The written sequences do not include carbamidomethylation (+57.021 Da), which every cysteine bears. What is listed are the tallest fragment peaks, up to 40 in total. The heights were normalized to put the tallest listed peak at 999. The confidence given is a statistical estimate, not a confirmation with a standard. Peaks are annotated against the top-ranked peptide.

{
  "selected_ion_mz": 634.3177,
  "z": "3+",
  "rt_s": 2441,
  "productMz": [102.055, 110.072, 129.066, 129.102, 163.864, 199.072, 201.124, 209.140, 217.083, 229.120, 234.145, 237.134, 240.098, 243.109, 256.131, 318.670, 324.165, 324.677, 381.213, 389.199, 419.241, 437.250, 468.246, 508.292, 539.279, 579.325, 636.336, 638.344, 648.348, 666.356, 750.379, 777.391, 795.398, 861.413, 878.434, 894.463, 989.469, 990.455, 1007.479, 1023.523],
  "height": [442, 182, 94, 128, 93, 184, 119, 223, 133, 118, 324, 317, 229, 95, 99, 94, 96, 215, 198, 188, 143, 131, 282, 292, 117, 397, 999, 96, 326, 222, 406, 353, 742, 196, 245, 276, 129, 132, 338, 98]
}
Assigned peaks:
234.15,y2 +SK
381.21,y3 +F
468.25,y4 +S
539.28,y5 +A
636.34,y6 +P
318.67,y6++
750.38,y7 +N
878.43,y8 +Q
1007.48,y9 +E
237.13,b2 +HV
324.17,b3 +S
437.25,b4 +I
508.29,b5 +A
579.33,b6 +A
666.36,b7 +S
795.40,b8 +E
894.46,b9 +V
1023.52,b10 +E
129.10,y1-H2O
861.41,y8-NH3
989.47,y9-H2O
990.46,y9-NH3
419.24,b4-H2O
648.35,b7-H2O
324.68,b7-H2O++
777.39,b8-H2O
389.20,b8-H2O++
209.14,a2
199.07,int. SE-H2O
201.12,int. SI
217.08,int. SE
229.12,int. EV
243.11,int. QN
256.13,int. PAS
102.06,imm(E)
110.07,imm(H)
Ranking:
1) HVSIAASEVEQNPASFSK | very high, 99%
Formula: C82H129N23O29 | Theoretical neutral mass: 1899.9327 Da | Bond coverage: 15 of 17 | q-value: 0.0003 | Protein: Metabotropic glycine receptor (Gpr158, D4A6L0) | Protein positions: 1024-1041

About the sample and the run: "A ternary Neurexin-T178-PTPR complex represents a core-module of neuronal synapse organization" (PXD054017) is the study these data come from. Species listed for the study: Mus musculus and Rattus norvegicus. Protein cleavage by trypsin.